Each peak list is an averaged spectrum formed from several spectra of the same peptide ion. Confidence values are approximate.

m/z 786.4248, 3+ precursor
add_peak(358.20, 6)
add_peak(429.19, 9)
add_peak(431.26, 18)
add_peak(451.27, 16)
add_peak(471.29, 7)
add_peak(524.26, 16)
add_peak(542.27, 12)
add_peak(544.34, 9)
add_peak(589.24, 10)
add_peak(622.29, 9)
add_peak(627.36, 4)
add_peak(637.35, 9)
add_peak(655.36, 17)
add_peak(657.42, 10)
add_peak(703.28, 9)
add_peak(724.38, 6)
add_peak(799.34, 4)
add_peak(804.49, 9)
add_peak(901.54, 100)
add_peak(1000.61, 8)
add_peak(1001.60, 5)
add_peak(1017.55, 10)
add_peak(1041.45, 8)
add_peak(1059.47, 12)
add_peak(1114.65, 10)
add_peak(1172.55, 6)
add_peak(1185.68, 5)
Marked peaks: y(4) 431.26, y(5) 544.34, y(6) 657.42, y(7) 804.49, y(8) 901.54, y(8)(2+) 451.27, y(9) 1000.61, y(10) 1114.65, y(11) 1185.68, b(4) 429.19, b(5) 542.27, b(6) 655.36, b(10) 1059.47, b(11) 1172.55, b(5)-H2O 524.26, b(6)-H2O 637.35, b(7)-H2O 724.38, b(10)-H2O 1041.45, a(6) 627.36, int. PFL 358.20, int. PFLI 471.29, y(9) isotope 1001.60
Assignment: ELDALLSDDSLANVPFLILGNK 0.99
Molecular formula: C106H173N25O35
Calculated monoisotopic mass: 2356.2526 Da
Matched intensity: 88%
Cleavages seen: 12 of 21
Order taken from the database: E1-A4, S7-S10, L19-K22

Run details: The sample originates from Zea mays. The fragments were produced by CID.